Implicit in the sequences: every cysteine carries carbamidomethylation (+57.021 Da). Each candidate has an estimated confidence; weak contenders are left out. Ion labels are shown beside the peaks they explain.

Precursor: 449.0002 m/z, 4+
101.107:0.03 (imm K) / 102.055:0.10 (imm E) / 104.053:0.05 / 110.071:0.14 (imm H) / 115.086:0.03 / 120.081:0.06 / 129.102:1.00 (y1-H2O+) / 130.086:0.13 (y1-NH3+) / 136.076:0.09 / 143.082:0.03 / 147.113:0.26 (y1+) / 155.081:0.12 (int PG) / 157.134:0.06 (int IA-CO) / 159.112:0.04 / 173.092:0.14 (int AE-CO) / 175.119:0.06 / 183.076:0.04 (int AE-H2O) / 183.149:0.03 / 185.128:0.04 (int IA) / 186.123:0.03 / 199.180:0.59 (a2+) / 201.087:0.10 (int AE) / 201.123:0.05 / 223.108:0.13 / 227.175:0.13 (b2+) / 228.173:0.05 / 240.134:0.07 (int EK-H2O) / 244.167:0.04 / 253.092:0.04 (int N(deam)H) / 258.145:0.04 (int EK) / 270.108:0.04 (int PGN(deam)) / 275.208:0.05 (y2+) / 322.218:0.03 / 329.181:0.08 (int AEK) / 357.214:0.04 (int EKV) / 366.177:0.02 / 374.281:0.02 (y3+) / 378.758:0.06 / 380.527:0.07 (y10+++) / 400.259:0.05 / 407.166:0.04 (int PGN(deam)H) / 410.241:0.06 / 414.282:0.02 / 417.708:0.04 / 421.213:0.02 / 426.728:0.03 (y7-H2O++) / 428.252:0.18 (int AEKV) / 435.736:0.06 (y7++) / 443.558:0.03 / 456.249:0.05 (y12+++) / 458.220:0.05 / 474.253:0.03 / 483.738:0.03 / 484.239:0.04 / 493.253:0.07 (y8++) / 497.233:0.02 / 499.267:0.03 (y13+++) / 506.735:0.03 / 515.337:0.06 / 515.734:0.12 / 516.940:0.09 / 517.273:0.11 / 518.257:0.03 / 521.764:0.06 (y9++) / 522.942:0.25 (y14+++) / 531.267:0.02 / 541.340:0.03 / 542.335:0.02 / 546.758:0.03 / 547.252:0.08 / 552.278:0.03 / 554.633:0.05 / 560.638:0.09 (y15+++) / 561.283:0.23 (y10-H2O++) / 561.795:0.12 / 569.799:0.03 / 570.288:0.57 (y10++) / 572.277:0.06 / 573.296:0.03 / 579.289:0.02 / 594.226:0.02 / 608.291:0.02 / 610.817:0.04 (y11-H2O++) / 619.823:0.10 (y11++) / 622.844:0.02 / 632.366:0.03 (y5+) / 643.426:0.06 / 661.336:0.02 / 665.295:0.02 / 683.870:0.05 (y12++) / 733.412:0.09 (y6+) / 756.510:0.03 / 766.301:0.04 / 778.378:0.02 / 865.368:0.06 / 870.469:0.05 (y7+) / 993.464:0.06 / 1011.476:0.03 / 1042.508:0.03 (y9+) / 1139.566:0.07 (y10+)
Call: LIAEKVPGN(deam)HTEEVKK (prob. 98%)
Calculated mass: 1791.9731 Da
Precursor mass error: -0.8 ppm
Matched intensity: 68%
Bond coverage: 14 of 15
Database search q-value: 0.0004
Precursor neutral mass: 1791.972 Da

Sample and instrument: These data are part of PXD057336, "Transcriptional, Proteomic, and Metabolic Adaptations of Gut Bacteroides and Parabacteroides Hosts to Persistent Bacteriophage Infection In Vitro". Protease for the digest: trypsin. Acquisition: HCD on Orbitrap Exploris 480.